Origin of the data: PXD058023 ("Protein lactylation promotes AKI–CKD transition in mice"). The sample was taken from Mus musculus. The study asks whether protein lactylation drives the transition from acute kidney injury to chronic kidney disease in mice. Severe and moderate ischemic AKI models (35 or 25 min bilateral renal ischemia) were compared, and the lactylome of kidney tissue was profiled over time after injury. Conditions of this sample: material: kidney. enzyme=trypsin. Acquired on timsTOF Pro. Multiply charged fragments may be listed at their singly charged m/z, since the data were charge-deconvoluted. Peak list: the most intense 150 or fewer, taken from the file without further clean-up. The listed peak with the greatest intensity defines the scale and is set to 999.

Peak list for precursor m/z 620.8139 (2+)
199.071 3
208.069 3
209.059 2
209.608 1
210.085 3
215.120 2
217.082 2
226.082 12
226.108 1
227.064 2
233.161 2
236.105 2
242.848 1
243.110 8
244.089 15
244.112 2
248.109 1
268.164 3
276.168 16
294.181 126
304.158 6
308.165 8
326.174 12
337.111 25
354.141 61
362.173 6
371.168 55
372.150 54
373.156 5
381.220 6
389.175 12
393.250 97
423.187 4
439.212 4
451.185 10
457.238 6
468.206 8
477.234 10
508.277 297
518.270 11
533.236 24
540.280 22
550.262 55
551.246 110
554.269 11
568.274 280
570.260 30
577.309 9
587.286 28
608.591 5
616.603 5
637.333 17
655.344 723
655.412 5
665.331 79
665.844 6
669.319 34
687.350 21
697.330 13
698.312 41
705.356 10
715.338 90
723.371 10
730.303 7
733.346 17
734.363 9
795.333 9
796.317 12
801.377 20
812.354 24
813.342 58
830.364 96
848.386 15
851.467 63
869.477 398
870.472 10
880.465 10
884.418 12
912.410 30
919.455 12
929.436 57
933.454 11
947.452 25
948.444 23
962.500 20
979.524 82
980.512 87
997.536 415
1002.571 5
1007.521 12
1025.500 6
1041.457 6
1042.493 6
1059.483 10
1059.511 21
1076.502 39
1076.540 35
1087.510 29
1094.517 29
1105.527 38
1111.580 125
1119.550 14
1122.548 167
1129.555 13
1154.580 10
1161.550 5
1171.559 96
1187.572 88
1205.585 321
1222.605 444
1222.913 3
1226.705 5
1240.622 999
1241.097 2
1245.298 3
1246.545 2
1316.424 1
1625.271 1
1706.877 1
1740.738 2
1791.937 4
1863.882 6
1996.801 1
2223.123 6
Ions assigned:
ion	m/z
y2+ +FK	294.181
y3+ +V	393.250
y4+ +D	508.277
y5+ +F	655.344
y6+ +K[+86.0368]	869.477
y7+ +Q	997.536
y8+ +N	1111.580
b3+ +ENQ	372.150
b5+ +K[+86.0368]F	733.346
b6+ +D	848.386
b7+ +V	947.452
b8+ +F	1094.517
y2-H2O+	276.168
y5-H2O+	637.333
y6-H2O+	851.467
y7-H2O+	979.524
y7-NH3+	980.512
b2-H2O+	226.082
b2-NH3+	227.064
b3-H2O+	354.141
b4-H2O+	568.274
b5-H2O+	715.338
b6-H2O+	830.364
b7-H2O+	929.436
b8-H2O+	1076.502
a5+	705.356
a7+	919.455
p+	1240.622
int NQ	243.110
int FDV	362.173
int NQK[+86.0368]	457.238
int K[+86.0368]FD	477.234
int NQ iso1	244.112
b3+ iso1	373.156
Call: ENQK[+86.0368]FDVFK (strong, 90%)
Modified residues: hydroxyisobutyrylation on K4; Chemical formula: C57H85N13O18; Error: -0.2 ppm; Explained intensity: 65%; Cleavages seen: 8 of 8; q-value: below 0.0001; Source protein: Cystatin-B (Cstb, Q62426); Location: 31-39; Observed mass: 1239.613 Da; Stretches of unproven order: none